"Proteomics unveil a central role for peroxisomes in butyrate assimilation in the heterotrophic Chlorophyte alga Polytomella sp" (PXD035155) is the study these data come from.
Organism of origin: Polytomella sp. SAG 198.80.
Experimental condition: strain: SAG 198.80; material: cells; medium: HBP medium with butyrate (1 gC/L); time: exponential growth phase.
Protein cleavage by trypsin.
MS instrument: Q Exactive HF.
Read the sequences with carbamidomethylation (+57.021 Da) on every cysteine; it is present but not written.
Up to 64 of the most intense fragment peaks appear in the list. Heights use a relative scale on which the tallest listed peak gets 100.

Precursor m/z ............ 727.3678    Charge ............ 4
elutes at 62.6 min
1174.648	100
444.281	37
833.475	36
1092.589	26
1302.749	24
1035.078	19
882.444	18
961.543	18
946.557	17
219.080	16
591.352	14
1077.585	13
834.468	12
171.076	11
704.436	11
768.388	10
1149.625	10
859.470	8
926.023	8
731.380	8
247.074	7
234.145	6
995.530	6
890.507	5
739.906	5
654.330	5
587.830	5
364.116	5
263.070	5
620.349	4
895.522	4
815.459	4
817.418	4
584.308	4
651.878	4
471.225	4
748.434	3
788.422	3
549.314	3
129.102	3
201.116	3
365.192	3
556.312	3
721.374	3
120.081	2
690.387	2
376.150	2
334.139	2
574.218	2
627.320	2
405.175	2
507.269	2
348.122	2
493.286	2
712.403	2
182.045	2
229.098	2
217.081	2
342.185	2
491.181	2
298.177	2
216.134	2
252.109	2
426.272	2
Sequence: DMTDM(ox)LDFAALHNIKPMIELFPLSK, probability 55%; or DM(ox)TDMLDFAALHNIKPMIELFPLSK, probability 45%
The site of the modification is ambiguous.
From protein: Alcohol dehydrogenase-like C-terminal domain-containing protein (PPAR00522_LOCUS15429, A0A7S0V6N0)
Matched peaks, taking the likeliest candidate: 234.15 y2; 444.28 y4; 591.35 y5; 704.44 y6; 833.48 y7; 946.56 y8; 1077.59 y9; 1174.65 y10; 587.83 y10^2+; 1302.75 y11; 651.88 y11^2+; 556.31 y14^3+; 890.51 y15^2+; 926.02 y16^2+; 961.54 y17^2+; 1035.08 y18^2+; 690.39 y18^3+; 1092.59 y19^2+; 247.07 b2; 348.12 b3; 129.10 y1-H2O; 216.13 y2-H2O; 426.27 y4-H2O; 815.46 y7-H2O; 219.08 a2; 217.08 int TD; 229.10 int PM; 252.11 int HN; 263.07 int DM(ox); 298.18 int PLS; 334.14 int DFA; 342.19 int PMI; 364.12 int TDM(ox); 365.19 int LHN; 376.15 int DM(ox)L; 405.18 int DFAA; 471.23 int PMIE; 491.18 int DM(ox)LD; 493.29 int HNIK; 584.31 int PMIEL; 731.38 int PMIELF; 120.08 imm. F